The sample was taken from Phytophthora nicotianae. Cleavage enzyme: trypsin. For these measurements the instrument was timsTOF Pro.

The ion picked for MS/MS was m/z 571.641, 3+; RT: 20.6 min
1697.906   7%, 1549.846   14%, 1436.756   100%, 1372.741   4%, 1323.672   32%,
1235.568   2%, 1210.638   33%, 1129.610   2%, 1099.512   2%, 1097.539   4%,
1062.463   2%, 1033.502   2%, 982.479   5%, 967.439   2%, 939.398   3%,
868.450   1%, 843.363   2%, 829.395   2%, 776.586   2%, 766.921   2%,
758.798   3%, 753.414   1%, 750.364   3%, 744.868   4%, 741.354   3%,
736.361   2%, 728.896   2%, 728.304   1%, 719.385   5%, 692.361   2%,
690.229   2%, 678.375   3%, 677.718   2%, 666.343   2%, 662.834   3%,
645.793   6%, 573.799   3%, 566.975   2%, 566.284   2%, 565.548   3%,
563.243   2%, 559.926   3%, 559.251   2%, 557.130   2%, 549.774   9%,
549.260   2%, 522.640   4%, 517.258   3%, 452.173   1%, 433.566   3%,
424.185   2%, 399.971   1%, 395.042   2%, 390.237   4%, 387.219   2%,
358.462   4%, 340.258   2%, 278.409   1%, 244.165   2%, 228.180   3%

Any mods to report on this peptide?
Yes, specifically oxidation on M9.

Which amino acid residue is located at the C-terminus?
The residue is lysine (K).

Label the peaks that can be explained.
y2+ 244.165
y6+ 753.414
y7+ 868.450
y8+ 982.479
y9++ 549.260
y11+ 1323.672
y12+ 1436.756
y13+ 1549.846
b3+ 390.237
y9-CH4SO+ 1033.502
y9-CH4SO++ 517.258
y13-NH3++ 766.921
int(LLI) 340.258

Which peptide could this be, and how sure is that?
YLLILDNDM[Oxidation]KPHPK
Confidence: firm
Alternatives: -